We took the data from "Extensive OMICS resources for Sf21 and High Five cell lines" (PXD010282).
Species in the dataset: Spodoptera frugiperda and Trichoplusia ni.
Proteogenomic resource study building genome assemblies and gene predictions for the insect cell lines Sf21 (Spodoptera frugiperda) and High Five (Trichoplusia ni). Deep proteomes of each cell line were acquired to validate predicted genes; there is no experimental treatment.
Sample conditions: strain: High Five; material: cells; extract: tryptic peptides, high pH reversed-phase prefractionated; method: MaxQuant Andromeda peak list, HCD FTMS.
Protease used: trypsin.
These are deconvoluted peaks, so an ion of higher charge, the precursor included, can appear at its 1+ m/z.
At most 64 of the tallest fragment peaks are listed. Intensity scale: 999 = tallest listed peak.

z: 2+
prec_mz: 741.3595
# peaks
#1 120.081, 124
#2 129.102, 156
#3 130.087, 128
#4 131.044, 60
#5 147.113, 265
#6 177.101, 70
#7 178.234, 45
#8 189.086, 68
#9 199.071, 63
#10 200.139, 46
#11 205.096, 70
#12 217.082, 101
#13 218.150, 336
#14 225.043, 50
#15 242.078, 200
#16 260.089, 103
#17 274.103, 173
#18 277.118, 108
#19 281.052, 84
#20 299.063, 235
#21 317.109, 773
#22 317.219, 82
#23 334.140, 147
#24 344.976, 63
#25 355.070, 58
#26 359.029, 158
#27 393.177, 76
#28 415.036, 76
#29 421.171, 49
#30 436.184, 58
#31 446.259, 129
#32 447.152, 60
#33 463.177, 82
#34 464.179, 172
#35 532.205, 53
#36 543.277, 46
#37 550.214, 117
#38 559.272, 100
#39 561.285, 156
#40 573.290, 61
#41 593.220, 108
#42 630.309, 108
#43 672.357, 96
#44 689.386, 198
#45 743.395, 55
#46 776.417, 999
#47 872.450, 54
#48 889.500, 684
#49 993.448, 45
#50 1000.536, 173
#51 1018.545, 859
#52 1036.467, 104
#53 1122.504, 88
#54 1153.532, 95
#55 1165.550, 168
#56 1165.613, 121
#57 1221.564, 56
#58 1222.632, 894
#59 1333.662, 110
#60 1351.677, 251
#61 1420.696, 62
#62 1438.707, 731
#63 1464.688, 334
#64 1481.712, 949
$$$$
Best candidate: (carb)-SEGFEISKDEVAK, probability 90%
Error: -0.1 ppm; Intensity explained: 71%; Cleavages seen: 12 of 12; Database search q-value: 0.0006; Neutral mass: 1480.704 Da
Peak annotations:
- 776.417: y7
- 1481.712: parent
- 1222.632: y11
- 1018.545: y9
- 317.109: b3
- 889.500: y8
- 218.150: y2
- 147.113: y1
- 1351.677: y12
- 242.078: b2-H2O
- 689.386: y6
- 1000.536: y9-H2O
- 464.179: b4
- 129.102: y1-H2O
- 561.285: y5
- 334.140: EGF internal
- 446.259: y4
- 130.087: y1-NH3
- 120.081: imm(F)
- 1165.613: y10
- 1333.662: y12-H2O
- 277.118: FE internal
- 593.220: b5
- 1036.467: b9
- 260.089: b2
- 672.357: y6-NH3
- 317.219: y3
- 205.096: GF internal
- 177.101: GF-CO internal
- 131.044: b1
- 436.184: a4
- 200.139: y2-H2O
- 543.277: y5-H2O